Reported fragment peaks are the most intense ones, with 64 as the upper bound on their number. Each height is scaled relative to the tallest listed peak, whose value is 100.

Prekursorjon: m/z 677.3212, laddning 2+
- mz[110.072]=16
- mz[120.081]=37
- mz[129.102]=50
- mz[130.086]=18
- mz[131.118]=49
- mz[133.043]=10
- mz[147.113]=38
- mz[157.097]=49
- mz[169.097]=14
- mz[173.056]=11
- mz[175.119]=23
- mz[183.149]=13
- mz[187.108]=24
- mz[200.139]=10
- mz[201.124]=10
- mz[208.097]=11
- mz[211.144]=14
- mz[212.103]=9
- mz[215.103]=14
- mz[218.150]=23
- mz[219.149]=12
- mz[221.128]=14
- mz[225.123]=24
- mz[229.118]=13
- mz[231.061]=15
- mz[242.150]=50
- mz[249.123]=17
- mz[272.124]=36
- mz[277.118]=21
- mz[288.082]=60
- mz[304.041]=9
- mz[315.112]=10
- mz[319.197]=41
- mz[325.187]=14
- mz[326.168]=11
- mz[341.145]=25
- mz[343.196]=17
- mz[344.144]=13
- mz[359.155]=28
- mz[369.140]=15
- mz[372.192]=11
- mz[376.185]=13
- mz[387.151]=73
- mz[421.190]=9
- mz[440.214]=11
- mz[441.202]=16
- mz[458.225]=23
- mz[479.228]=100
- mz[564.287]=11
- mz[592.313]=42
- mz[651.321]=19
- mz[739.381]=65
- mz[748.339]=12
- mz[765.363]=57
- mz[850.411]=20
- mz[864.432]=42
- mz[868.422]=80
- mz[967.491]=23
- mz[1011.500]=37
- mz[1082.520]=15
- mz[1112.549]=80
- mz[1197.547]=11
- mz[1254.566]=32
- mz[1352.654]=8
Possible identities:
* VGDDVEFIC[Carbamidomethyl]TAK, probability 99%
PTMs: carbamidomethylation on C9 | Share of listed intensity explained: 61% | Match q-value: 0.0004
Fragment assignments: 147.113 = y1+; 218.150 = y2+; 319.197 = y3+; 479.228 = y4+; 592.313 = y5+; 739.381 = y6+; 868.422 = y7+; 967.491 = y8+; 1082.520 = y9+; 1197.547 = y10+; 1254.566 = y11+; 157.097 = b2+; 272.124 = b3+; 387.151 = b4+; 130.086 = y1-NH3+; 200.139 = y2-H2O+; 201.124 = y2-NH3+; 850.411 = y7-H2O+; 369.140 = b4-H2O+; 129.102 = a2+; 359.155 = a4+; 173.056 = GD internal; 187.108 = DV-CO internal; 215.103 = DV internal; 229.118 = VE internal; 231.061 = DD internal; 249.123 = EF-CO internal; 277.118 = EF internal; 288.082 = GDD internal; 344.144 = DVE internal; 376.185 = VEF internal; 421.190 = FIC[Carbamidomethyl] internal; 120.081 = F immonium; 133.043 = C(cam) immonium

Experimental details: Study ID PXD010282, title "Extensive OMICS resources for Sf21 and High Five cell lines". The study covers Spodoptera frugiperda and Trichoplusia ni. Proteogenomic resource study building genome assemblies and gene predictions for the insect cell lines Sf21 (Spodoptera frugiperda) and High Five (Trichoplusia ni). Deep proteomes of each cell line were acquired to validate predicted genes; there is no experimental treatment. Sample details: strain: Sf21; material: cells; extract: tryptic peptides, high pH reversed-phase prefractionated; method: MaxQuant Andromeda peak list, HCD FTMS. Protein digestion was performed with trypsin. Fragment peaks have been charge-reduced to 1+ wherever their charge could be determined.